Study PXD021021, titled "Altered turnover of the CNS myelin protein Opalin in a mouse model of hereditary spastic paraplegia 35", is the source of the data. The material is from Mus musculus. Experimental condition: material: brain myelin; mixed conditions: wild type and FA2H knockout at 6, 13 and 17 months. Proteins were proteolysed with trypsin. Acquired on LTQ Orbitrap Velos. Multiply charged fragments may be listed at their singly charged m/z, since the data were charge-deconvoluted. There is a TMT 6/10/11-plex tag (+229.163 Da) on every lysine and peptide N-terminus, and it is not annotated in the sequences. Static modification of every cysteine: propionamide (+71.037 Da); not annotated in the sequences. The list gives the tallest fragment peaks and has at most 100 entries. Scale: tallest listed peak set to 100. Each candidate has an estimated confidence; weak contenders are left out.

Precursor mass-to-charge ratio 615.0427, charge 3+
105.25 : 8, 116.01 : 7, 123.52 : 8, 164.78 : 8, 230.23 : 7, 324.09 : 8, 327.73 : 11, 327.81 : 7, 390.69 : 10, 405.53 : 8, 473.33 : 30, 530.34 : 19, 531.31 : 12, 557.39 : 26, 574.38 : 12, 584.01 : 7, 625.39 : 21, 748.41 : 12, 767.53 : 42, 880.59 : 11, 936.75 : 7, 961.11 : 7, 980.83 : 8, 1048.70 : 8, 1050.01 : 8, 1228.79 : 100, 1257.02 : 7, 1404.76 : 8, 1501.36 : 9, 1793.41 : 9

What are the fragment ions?
mz,ion
473.33,y2+
574.38,y3+
748.41,y4+
557.39,b3+
767.53,b5+
880.59,b6+

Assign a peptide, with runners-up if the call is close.
1. TIIPLISQCTPK, probability 99%

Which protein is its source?
Malate dehydrogenase, mitochondrial (Mdh2, P08249), residues 204 to 215.